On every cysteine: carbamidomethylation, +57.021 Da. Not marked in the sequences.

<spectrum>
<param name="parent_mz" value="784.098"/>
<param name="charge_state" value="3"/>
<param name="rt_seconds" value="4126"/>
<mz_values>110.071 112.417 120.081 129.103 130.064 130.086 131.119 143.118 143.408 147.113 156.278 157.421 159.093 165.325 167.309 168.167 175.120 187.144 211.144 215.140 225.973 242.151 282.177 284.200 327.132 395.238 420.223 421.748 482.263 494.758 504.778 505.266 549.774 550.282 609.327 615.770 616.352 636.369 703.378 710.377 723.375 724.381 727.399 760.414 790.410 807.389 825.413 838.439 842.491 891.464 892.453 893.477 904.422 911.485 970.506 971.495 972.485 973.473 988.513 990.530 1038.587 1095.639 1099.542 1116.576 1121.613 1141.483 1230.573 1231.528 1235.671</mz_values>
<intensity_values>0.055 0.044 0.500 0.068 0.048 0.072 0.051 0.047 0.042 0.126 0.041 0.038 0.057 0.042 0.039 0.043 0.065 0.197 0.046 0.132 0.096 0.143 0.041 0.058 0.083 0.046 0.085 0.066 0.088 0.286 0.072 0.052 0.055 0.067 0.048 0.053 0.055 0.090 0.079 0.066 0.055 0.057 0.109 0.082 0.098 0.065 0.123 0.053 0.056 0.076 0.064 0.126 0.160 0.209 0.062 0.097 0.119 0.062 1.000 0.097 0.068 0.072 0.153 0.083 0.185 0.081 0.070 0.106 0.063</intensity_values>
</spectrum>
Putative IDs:
1. LGLINSEPSPILQPTSSPVSWK (confidence 0.90)
Mods: none
Molecular formula: C107H172N26O33
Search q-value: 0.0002
Assignments:
y1	147.113
y3	420.223
y5	616.352
y6	703.378
y7	790.410
y8	891.464
y9	988.513
y9++	494.758
y10	1116.576
b3	284.200
b7	727.399
b9	911.485
b11	1121.613
y1-H2O	129.103
y1-NH3	130.086
y9-H2O	970.506
y9-NH3	971.495
y10-NH3	1099.542
y10-NH3++	550.282
b7-NH3	710.377
b9-H2O	893.477
b10-H2O	990.530
a2	143.118
internal PI	211.144
internal LQ	242.151
internal PSPILQ	636.369
imm. W	159.093

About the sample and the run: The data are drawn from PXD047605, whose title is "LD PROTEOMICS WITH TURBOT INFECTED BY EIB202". In terms of species, the sample is from Scophthalmus maximus. Sample details: material: liver lipid droplets; time: 48 hours post-injection; treatment: PBS injection (control). Proteolysis was carried out with trypsin. Acquisition details: instrument Q Exactive HF, fragmentation HCD.